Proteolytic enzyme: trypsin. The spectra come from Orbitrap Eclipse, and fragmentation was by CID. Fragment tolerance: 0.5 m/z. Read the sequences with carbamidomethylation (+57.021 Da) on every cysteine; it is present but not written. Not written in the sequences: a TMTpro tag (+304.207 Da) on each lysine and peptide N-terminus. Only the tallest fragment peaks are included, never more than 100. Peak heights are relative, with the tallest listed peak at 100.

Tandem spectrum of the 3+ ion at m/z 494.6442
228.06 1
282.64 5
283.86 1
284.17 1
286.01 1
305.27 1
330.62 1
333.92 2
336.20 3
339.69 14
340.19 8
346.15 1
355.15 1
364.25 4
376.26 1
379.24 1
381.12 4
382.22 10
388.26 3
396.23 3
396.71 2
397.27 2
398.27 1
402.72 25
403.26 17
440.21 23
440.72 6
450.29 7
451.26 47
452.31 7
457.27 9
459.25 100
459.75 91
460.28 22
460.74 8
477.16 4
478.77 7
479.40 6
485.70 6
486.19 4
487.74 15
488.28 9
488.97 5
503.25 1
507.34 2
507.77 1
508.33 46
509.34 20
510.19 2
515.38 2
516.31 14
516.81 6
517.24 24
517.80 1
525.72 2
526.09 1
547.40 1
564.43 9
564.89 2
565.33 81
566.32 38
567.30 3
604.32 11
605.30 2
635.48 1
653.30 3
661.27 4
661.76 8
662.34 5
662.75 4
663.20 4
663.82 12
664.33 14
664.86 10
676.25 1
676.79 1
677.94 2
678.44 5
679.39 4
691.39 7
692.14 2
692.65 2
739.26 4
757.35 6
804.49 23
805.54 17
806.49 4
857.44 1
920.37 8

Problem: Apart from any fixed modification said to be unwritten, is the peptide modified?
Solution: Nope.

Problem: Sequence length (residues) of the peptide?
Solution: 9 residues.

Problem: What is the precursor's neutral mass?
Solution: Evaluating 3 × (m/z − 1.00728) gives 1480.911 Da.

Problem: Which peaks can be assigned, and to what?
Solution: 451.26 y1 +K | 508.33 y2 +G | 565.33 y3 +G | 678.44 y4 +I | 339.69 y4(2+) | 396.23 y5(2+) +L | 477.16 b2 +AT | 691.39 b4 +DV | 804.49 b5 +L | 402.72 b5(2+) | 459.25 b6(2+) +I | 487.74 b7(2+) +G | 516.31 b8(2+) +G | 564.43 a3 | 452.31 y1 13C | 509.34 y2 13C | 566.32 y3 13C

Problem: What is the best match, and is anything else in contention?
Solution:
1) ATDVLIGGK - 0.99